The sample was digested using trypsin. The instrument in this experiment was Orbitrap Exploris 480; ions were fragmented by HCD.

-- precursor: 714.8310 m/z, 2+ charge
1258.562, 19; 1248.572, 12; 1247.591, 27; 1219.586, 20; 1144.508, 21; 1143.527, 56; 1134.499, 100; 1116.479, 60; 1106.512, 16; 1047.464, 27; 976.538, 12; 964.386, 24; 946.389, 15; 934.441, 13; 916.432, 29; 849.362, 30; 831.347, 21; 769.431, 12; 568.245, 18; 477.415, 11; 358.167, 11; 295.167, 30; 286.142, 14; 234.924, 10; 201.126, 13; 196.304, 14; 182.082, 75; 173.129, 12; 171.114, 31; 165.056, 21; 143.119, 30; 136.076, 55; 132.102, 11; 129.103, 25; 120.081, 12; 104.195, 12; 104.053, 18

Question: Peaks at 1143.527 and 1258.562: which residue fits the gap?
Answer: The two peaks differ by 115.035; this matches aspartate (D), residue mass 115.027.

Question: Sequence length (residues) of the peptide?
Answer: 12 residues long.

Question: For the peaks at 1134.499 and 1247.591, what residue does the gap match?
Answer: Measured gap 113.092 versus residue mass 113.084: a match to leucine or isoleucine (L/I).

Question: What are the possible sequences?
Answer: VADPFRDDMSLY
Chance of being right: 99%

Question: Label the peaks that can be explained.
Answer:
m/z 104.053: imm M
m/z 120.081: imm F
m/z 136.076: imm Y
m/z 143.119: a2
m/z 171.114: b2
m/z 173.129: int(SL-CO)
m/z 182.082: y1
m/z 201.126: int(SL)
m/z 286.142: b3
m/z 295.167: y2
m/z 916.432: b8
m/z 1047.464: b9
m/z 1116.479: b10-H2O
m/z 1134.499: b10
m/z 1143.527: y9
m/z 1219.586: a11
m/z 1247.591: b11
m/z 1258.562: y10

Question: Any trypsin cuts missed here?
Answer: 1 altogether: after R6.

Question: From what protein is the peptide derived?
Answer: 7,8-dihydropterin-6-yl-methyl-4-(Beta-D-ribofuranosyl)aminobenzene 5'-phosphate synthase (SAMN02745219_02672, A0A1M6JQZ3, Desulfofundulus thermosubterraneus), residues 164 to 175.

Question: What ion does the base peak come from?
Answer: The peak at m/z 1134.499 is assigned to b10, which represents the first 10 residues (VADPFRDDMS), charge 1+.

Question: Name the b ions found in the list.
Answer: b2, b3, b8, b9, b10 and b11.